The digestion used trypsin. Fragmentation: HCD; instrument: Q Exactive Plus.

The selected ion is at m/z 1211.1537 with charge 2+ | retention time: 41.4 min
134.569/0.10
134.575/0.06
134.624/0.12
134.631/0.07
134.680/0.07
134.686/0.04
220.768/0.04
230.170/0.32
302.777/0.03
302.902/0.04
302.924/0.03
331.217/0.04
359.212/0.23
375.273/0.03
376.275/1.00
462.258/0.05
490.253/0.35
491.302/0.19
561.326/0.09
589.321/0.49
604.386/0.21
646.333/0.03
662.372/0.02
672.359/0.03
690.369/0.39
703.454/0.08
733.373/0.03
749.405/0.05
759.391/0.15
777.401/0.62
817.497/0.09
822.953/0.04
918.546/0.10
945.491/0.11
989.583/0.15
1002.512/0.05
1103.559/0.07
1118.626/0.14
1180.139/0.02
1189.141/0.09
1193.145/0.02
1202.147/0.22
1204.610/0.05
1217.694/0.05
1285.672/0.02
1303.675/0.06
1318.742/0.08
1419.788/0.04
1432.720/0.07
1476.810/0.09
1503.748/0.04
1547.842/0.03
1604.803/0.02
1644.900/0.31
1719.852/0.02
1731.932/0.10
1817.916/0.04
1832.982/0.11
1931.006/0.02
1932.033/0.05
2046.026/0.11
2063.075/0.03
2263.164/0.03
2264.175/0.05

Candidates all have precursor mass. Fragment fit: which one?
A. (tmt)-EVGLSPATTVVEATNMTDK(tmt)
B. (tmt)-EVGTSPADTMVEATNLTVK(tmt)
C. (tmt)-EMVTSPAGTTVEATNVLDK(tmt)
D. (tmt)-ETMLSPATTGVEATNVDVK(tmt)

The peptide is (tmt)-EMVTSPAGTTVEATNVLDK(tmt) (C). Matches among the b and y ions: 6 for A, 4 for B, 35 for C and 4 for D.

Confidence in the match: 99%
Peak annotations:
- 230.170: tag ion
- 331.217: a1
- 359.212: b1
- 376.275: y1
- 462.258: a2
- 490.253: b2
- 491.302: y2
- 561.326: a3
- 589.321: b3
- 604.386: y3
- 662.372: a4
- 672.359: b4-H2O
- 690.369: b4
- 703.454: y4
- 749.405: a5
- 759.391: b5-H2O
- 777.401: b5
- 817.497: y5
- 822.953: y14++
- 918.546: y6
- 945.491: b7
- 989.583: y7
- 1002.512: b8
- 1103.559: b9
- 1118.626: y8
- 1202.147: p-H2O++
- 1204.610: b10
- 1217.694: y9
- 1285.672: b11-H2O
- 1303.675: b11
- 1318.742: y10
- 1419.788: y11
- 1432.720: b12
- 1476.810: y12
- 1503.748: b13
- 1547.842: y13
- 1604.803: b14
- 1644.900: y14
- 1731.932: y15
- 1817.916: b16
- 1832.982: y16
- 1931.006: b17
- 1932.033: y17
- 2046.026: b18
- 2063.075: y18